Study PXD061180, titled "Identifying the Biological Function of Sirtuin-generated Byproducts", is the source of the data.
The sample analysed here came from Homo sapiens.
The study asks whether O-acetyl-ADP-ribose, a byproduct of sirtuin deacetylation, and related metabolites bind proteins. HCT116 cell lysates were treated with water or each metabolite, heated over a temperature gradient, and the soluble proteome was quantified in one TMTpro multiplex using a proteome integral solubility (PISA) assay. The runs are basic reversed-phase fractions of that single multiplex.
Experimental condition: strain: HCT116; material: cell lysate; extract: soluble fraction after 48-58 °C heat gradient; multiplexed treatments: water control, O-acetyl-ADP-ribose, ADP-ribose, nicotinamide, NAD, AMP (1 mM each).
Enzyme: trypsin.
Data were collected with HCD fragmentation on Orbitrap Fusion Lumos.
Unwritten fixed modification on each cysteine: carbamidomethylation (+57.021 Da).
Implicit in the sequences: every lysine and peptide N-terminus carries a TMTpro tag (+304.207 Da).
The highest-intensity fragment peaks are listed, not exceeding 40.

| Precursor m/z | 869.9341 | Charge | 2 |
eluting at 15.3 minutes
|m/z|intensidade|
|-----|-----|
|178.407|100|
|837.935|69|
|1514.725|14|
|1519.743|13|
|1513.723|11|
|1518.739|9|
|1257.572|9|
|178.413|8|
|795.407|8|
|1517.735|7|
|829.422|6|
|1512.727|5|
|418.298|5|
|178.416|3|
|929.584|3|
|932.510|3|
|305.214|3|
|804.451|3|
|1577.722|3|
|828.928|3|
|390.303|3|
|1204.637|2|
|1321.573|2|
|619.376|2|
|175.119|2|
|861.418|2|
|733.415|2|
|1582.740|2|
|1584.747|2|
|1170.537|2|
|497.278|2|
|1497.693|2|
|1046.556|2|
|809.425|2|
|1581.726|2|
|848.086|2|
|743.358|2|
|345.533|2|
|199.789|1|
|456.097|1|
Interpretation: LSNNAQNWGM[Oxidation]QR
Estimated probability: 90%
Modified residues: oxidation on M10
Molecular formula: C66[13C]7H116N22[15N]2O23S
Mass error: -0.3 ppm
Share of listed intensity explained: 35%
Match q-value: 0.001
Source protein: Bifunctional 3'-phosphoadenosine 5'-phosphosulfate synthase 1 (PAPSS1, O43252)
Residues: 13-24
Protein's organism: Homo sapiens
Interpreted peaks: 837.935 -> parent-CH4SO++, 1257.572 -> y11-CH4SO, 418.298 -> b1, 932.510 -> b6, 305.214 -> tag ion, 804.451 -> b5, 390.303 -> a1, 1321.573 -> y11, 619.376 -> b3, 175.119 -> y1, 861.418 -> parent-NH3++, 733.415 -> b4, 1170.537 -> y10-CH4SO, 1046.556 -> b7, 743.358 -> y6-CH4SO